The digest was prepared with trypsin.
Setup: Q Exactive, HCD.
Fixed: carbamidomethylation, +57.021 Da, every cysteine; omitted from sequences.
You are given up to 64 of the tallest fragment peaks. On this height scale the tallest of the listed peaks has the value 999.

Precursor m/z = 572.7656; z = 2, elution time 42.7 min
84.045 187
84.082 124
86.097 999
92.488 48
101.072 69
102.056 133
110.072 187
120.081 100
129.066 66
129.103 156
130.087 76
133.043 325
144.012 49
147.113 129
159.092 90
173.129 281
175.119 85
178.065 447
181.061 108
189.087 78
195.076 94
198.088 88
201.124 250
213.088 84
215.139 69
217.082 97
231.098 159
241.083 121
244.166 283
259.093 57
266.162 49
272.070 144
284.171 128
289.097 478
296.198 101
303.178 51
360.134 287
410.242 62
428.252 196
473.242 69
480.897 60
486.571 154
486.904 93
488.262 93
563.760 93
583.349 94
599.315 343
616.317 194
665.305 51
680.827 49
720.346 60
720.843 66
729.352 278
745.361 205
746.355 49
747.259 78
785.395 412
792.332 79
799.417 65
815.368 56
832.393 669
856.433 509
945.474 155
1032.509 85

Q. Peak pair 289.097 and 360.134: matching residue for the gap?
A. The residue matching the gap of 71.037 is alanine (A), residue mass 71.037.

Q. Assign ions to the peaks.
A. 147.113 = y1 +K | 244.166 = y2 +P | 428.252 = y4 +PS | 599.315 = y6 +GN | 785.395 = y7 +W | 856.433 = y8 +A | 289.097 = b2 +CQ | 360.134 = b3 +A | 129.103 = y1-H2O | 130.087 = y1-NH3 | 410.242 = y4-H2O | 272.070 = b2-NH3 | 133.043 = a1 | 563.760 = p-H2O++ | 84.045 = immonium Q-NH3 | 84.082 = immonium K-NH3 | 101.072 = immonium Q | 159.092 = immonium W

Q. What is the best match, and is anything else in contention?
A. CQAWGNPSPK (confidence 99%)

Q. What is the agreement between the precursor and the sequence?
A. The theoretical value, m/z 572.7638, yields a relative error of +3.1 ppm.

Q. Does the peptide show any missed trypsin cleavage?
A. None were missed.

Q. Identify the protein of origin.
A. Intercellular adhesion molecule 1 (Icam1, P13597), residues 422 to 431.

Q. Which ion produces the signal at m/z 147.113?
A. m/z 147.113 is identified as y1, representing the last residue (K), charge 1+.